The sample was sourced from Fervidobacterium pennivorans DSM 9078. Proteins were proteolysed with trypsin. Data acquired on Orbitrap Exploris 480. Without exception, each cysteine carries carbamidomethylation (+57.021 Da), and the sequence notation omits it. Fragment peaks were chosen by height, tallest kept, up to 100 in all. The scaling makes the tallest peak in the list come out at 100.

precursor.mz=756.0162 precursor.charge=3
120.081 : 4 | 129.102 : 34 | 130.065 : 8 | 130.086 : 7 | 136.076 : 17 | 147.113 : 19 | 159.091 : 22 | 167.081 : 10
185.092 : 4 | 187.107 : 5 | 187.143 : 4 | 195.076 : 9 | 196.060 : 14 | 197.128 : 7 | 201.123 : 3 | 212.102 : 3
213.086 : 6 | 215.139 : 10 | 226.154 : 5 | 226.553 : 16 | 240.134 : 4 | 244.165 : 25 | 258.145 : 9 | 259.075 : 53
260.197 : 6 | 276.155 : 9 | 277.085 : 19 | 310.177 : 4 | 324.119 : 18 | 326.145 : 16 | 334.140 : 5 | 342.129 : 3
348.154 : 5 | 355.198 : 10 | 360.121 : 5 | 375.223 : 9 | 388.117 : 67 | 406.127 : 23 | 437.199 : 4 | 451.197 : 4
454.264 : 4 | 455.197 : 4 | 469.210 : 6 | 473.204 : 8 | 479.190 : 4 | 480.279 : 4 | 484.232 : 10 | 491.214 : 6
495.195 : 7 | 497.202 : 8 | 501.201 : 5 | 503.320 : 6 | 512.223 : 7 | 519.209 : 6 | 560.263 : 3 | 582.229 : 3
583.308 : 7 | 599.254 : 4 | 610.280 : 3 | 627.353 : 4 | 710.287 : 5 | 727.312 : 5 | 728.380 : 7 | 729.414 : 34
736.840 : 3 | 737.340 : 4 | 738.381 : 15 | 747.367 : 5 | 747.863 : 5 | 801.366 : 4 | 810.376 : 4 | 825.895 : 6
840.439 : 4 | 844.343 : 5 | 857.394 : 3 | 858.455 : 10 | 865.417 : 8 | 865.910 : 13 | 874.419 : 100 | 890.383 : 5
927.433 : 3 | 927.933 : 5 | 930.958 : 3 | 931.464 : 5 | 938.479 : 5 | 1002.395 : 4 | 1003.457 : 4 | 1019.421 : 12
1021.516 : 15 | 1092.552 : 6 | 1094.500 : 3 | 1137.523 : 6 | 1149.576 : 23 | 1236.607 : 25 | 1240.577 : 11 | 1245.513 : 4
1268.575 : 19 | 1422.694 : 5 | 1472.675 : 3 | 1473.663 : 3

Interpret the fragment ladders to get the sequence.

In neutral form, the 3+ precursor at m/z 756.0162 has a mass of 2265.027 Da.

y-ion ladder, read starting at the C-terminus, from H2O plus a proton (19.018):
y1 147.113: +128.095 = K
y2 276.155: +129.042 = E
y3 375.223: +99.068 = V
y4 503.320: +128.097 = K
y6 729.414: +226.094 = a mass that would fit E + P
y7 858.455: +129.041 = E
y8 1021.516: +163.061 = Y
y9 1092.552: +71.036 = A
y10 1149.576: +57.024 = G
y11 1236.607: +87.031 = S
y12 1422.694: +186.087 = W
MH+ - last y ion: 843.34 = an unassigned stretch

b series, N-terminal residue first, counted from a proton (1.007):
b2 277.085: +276.078 = a mass that would fit E + M(+15.99)
b3 406.127: +129.042 = E
b4 519.209: +113.082 = L/I
b 844.343: +325.134 = an unassigned stretch
b 1245.513: +401.170 = an unassigned stretch

These singly charged ions give only part of the sequence: {276.078}EL{325.134}WSGAYE{226.094}KVEK. Mass does not tell L from I, so L stands for either.

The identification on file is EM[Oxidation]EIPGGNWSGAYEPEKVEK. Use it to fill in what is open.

276.078 Da is EM[Oxidation], whose residues add up to 276.078.
325.134 Da is PGGN, whose residues add up to 325.139.
226.094 Da is PE, whose residues add up to 226.095.
Calculated mass 2265.026 Da; observed 2265.027 Da.

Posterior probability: 0.99
Fragment assignments:
  147.11 y1
  276.16 y2
  375.22 y3
  503.32 y4
  729.41 y6
  858.46 y7
  1021.52 y8
  1092.55 y9
  1149.58 y10
  1236.61 y11
  1422.69 y12
  825.90 y15++
  874.42 y16++
  930.96 y17++
  277.09 b2
  406.13 b3
  519.21 b4
  844.34 b8
  1245.51 b12
  129.10 y1-H2O
  130.09 y1-NH3
  258.15 y2-H2O
  840.44 y7-H2O
  865.42 y16-H2O++
  865.91 y16-NH3++
  213.09 b2-CH4SO
  259.08 b2-H2O
  342.13 b3-CH4SO
  388.12 b3-H2O
  501.20 b4-H2O
  491.21 a4
  212.10 int. PGG
  326.15 int. PGGN
  355.20 int. PEK
  454.26 int. PEKV
  512.22 int. PGGNW
  583.31 int. PEKVE
  599.25 int. PGGNWS
  136.08 imm. Y
  159.09 imm. W
  931.46 y17++ isotope